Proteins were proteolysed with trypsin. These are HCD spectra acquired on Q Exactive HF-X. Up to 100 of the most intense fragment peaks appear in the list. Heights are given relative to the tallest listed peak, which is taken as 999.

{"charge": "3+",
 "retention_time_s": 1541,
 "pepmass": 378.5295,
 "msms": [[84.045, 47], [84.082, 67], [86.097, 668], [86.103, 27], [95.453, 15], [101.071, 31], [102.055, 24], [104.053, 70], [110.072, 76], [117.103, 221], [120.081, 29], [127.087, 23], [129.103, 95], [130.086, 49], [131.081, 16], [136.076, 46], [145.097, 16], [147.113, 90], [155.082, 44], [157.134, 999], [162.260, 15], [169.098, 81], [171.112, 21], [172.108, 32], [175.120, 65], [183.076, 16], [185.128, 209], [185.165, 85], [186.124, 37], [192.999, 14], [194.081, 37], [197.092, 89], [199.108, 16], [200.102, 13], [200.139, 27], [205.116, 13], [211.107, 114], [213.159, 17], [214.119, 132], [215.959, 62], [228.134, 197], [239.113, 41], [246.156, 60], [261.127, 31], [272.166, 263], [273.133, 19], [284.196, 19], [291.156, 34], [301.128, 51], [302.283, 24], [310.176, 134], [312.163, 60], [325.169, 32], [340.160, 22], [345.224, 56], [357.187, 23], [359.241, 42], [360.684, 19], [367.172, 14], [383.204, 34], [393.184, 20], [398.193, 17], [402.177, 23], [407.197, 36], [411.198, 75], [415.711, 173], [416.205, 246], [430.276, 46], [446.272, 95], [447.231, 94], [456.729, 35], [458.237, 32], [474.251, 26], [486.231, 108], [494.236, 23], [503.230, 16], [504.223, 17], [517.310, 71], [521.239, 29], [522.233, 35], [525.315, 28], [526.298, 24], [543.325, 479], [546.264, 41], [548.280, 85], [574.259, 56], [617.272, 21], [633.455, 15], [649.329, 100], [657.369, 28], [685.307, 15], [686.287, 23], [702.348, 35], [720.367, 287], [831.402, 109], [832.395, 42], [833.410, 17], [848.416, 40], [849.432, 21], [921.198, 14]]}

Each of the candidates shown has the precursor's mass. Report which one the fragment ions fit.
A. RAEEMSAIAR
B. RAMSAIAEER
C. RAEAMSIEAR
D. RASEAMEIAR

A.

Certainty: very strong, 99%
Ion assignments: 84.045 immonium E-H2O | 86.097 immonium L/I | 102.055 immonium E | 104.053 immonium M | 175.120 y1 | 246.156 y2 | 340.160 b3-NH3 | 357.187 b3 | 359.241 y3 | 430.276 y4 | 458.237 a4 | 486.231 b4 | 517.310 y5 | 617.272 b5 | 686.287 b6-H2O
Likely also present: AIVQATTHYK [z=3] - 147.113 y1 | 185.128 b2 | 284.196 b3 | 310.176 y2 | 548.280 y4 | 649.329 y5 | 720.367 y6